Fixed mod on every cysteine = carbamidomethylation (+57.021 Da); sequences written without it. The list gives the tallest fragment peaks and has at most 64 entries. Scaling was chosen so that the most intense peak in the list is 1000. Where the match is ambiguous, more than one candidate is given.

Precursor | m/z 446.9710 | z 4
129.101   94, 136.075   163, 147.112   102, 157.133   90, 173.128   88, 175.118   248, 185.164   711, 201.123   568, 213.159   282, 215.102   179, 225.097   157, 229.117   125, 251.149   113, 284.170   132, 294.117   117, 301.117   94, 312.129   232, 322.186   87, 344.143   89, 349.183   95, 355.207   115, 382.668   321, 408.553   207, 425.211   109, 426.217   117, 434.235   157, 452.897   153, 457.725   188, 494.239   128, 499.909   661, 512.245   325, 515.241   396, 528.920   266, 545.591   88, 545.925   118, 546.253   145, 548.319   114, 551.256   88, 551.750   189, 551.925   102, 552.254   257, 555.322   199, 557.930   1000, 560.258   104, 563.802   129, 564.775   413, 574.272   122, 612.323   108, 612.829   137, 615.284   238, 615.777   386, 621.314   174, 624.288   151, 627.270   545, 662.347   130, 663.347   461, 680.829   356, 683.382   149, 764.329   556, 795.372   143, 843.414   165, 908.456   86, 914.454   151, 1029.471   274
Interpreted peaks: y1 +R (175.118) | y3 +SS (349.183) | y4 +Y (512.245) | y5 +D (627.270) | y6 +H (764.329) | y6²⁺ (382.668) | y9²⁺ +QNI (560.258) | y10²⁺ +Q (624.288) | y11²⁺ +L (680.829) | y12³⁺ +H (499.909) | y13³⁺ +S (528.920) | y14³⁺ +S (557.930) | b2 +LS (201.123) | b4 +SH (425.211) | b8 (908.456) | y9-H2O²⁺ (551.256) | y9-NH3²⁺ (551.750) | y10-H2O²⁺ (615.284) | y10-NH3²⁺ (615.777) | a2 (173.128) | int(SH) (225.097) | int(HL) (251.149) | int(SSH-H2O) (294.117) | int(SSH) (312.129) | immonium Y (136.075) | y9-NH3²⁺ isotope (552.254)
Candidate: LSSHLQQNIHDYSSR (confidence 99%)
Modifications: none; Molecular formula: C75H117N25O26; Theoretical neutral mass: 1783.8602 Da; Cleavages seen: 12 of 14; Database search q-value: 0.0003; Neutral mass: 1783.855 Da

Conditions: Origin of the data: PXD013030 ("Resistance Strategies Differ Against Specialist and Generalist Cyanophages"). Sample conditions: organism: Synechococcus; treatment: cyanophage infection. Digestion: trypsin. Spectra were acquired by HCD fragmentation; the instrument was Q Exactive.